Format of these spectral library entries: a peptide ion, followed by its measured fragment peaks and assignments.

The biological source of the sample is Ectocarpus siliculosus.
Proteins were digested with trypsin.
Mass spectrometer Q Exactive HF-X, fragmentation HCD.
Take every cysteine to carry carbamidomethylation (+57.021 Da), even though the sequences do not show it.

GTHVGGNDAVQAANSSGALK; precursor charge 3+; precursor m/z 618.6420
129.102,29.6% "y1-18"|130.087,9.7% "y1-17"|131.082,63.4% "a2"|147.077,16.8%|147.113,18.4% "y1"|159.077,62.5% "b2"|175.119,15.5%|187.144,8.6%|202.082,19.1% "NS internal"|215.139,8.3%
215.335,9.7%|228.134,14.0% "VQ internal"|233.164,10.6%|242.059,8.6%|260.198,9.2% "y2"|288.118,12.4%|296.136,13.3% "b3"|331.125,11.3%|369.662,20.5% "b8^2"|382.669,13.8%
388.255,9.2% "y4"|391.183,10.3%|395.205,14.5% "b4"|396.669,9.2% "b9-17^2"|405.180,14.7% "b9^2"|439.217,8.2%|464.747,22.5% "y10-18^2"|475.287,15.1% "y5"|492.765,8.7%|503.287,6.9%
544.229,30.5%|554.342,13.1%|562.321,17.4% "y6"|601.304,10.8%|610.811,7.0%|675.269,26.6%|676.370,31.9% "y7"|704.410,7.5%|736.405,7.7%|738.314,36.8% "b8"
747.401,53.4% "y8"|766.740,16.0%|781.355,13.0% "a9"|782.377,9.8%|788.067,12.0%|791.352,8.2%|792.339,16.0%|794.444,12.0%|806.453,6.9%|809.353,100.0% "b9"
818.436,69.3% "y9"|835.298,40.5%|850.316,11.2%|908.411,33.5%|909.426,15.7%|915.287,9.7%|929.472,29.5% "y10-17"|946.497,40.8% "y10"|950.327,66.5%|977.427,12.6%
1036.560,9.1%|1061.358,12.9%|1079.369,54.4%|1091.361,7.2%
Estimated confidence: firm, 99%

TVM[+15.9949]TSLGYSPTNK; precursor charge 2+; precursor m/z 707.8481
120.081,10.2%|129.103,18.4% "y1-18"|136.076,6.9% "immonium Y"|147.113,5.2% "y1"|155.082,6.9%|173.129,34.8% "a2"|175.119,6.1%|184.169,6.6%|201.124,16.8% "b2"|215.218,5.2%
221.095,4.0%|231.079,4.0%|240.100,3.5%|240.133,3.7%|247.111,4.2%|249.090,13.8%|256.093,5.8%|258.108,3.0%|261.156,4.7% "y2"|274.103,6.3%
288.119,100.0%|318.112,2.9%|348.159,9.6% "b3"|375.167,5.7%|385.270,3.2%|393.175,6.2%|400.128,5.9%|403.159,4.7%|406.296,3.4%|418.139,2.8%
431.196,4.0% "b4-18"|435.188,7.0%|442.231,3.4% "y4-17"|459.257,23.2% "y4"|500.218,4.1%|513.212,3.7%|518.228,4.7% "b5-18"|546.291,14.2% "y5"|571.312,3.4%|574.334,7.5%
585.374,3.0%|598.779,3.6% "y11-18^2"|599.282,3.7% "y11-17^2"|642.318,2.8%|643.328,12.6%|644.344,3.4%|687.415,4.9%|699.885,7.8%|702.435,9.4%|758.453,9.2%
766.374,27.5% "y7"|815.511,6.9%|871.539,4.6%|879.461,12.2% "y8"|886.548,8.9%|966.493,11.7% "y9"|999.641,3.5%|1031.567,7.1%|1067.532,13.3% "y10"|1069.463,3.3%
1150.583,5.0% "y11-64"|1159.652,11.1%|1214.576,8.3% "y11"|1288.658,5.6%
Estimated confidence: firm, 99%